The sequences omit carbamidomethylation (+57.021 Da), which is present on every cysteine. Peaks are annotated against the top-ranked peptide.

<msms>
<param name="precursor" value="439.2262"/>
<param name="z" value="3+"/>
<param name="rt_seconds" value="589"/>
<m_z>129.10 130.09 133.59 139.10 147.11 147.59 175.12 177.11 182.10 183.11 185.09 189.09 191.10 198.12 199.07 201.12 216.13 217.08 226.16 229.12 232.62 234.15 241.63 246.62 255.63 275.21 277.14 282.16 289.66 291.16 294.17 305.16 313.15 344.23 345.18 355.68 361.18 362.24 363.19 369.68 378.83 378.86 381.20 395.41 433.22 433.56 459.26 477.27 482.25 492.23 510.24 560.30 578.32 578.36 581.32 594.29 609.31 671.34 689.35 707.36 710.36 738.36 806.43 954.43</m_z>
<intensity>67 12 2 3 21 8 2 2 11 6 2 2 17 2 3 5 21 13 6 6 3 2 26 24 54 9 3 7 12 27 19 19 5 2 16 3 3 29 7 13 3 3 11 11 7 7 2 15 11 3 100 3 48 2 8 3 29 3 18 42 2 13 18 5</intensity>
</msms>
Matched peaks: y1-H2O at 129.10 | y1-NH3 at 130.09 | y1 at 147.11 | b2++ at 147.59 | b3-H2O++ at 182.10 | int SE-CO at 189.09 | b3++ at 191.10 | int SK-H2O at 198.12 | int SE-H2O at 199.07 | int EV-CO at 201.12 | int SK at 216.13 | int SE at 217.08 | int EV at 229.12 | b4-H2O++ at 246.62 | b4++ at 255.63 | y2 at 275.21 | b2-NH3 at 277.14 | y5++ at 289.66 | b2 at 294.17 | b5++ at 305.16 | y3-H2O at 344.23 | y6-H2O++ at 345.18 | y3 at 362.24 | b3-H2O at 363.19 | b6++ at 369.68 | b3 at 381.20 | p-H2O+++ at 433.22 | p-H2O+++ iso1 at 433.56 | y4-H2O at 459.26 | y4 at 477.27 | a4 at 482.25 | b4-H2O at 492.23 | b4 at 510.24 | y5-H2O at 560.30 | y5 at 578.32 | a5 at 581.32 | b5 at 609.31 | y6-H2O at 689.35 | y6 at 707.36 | a6 at 710.36 | b6 at 738.36 | y7 at 806.43 | b8 at 954.43
Rank 1: RHSEVETDSKK
Estimated confidence: 99%
PTMs: none; Calculated monoisotopic mass: 1314.6528 Da; Precursor error: +3.0 ppm; Bonds covered: 9 of 10; Measured neutral mass: 1314.657 Da; Residues the ladder does not order: R1-H2

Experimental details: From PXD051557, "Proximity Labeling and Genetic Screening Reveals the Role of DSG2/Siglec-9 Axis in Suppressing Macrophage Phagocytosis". Sample: Homo sapiens. Sample details: strain: A375 melanoma cell line; material: cells; extract: streptavidin enrichment of biotinylated proteins. enzyme=trypsin. Fragmentation was carried out by HCD, with Q Exactive as the instrument.